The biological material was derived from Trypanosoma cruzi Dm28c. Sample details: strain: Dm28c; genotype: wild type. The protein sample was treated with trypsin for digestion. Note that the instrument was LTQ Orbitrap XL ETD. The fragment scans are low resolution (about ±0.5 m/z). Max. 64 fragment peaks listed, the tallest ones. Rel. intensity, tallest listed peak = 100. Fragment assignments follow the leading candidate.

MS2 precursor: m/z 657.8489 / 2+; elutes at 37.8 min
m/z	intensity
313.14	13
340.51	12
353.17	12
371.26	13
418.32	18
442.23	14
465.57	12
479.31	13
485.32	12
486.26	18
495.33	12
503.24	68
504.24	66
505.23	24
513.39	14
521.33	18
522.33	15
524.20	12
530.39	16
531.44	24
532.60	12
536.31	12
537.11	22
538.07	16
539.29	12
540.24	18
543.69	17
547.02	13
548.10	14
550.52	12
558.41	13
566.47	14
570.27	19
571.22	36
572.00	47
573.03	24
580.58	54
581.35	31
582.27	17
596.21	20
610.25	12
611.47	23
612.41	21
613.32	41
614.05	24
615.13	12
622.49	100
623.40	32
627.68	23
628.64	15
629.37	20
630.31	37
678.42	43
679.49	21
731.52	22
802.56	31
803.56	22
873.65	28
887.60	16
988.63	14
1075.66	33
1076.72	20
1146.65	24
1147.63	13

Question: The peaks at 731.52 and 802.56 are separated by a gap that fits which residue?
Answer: The spacing of 71.04 matches alanine (A), whose residue mass is 71.04.

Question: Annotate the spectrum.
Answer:
418.32 → y4
442.23 → b5
485.32 → a6
495.33 → b6-H2O
513.39 → b6 or y5-H2O
531.44 → y5
622.49 → y13²⁺
630.31 → y6
731.52 → y7
802.56 → y8
873.65 → y9
988.63 → y10
1075.66 → y11
1076.72 → y11 13C
1146.65 → y12
1147.63 → y12 13C

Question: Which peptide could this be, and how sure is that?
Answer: APASDAATVIVDGK (confidence 99%)

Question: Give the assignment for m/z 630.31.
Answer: The peak at m/z 630.31 is the ion y6, which here means the last 6 residues (VIVDGK), charge 1+.

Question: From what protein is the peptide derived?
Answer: Mercaptopyruvate sulfurtransferase (TCDM_01945, V5BNL9), residues 335 to 348.

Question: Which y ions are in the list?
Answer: y4, y5, y6, y7, y8, y9, y10, y11, y12 and y13.

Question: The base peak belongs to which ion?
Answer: Peak at m/z 622.49, assigned y13²⁺: the last 13 residues (PASDAATVIVDGK), charge 2+.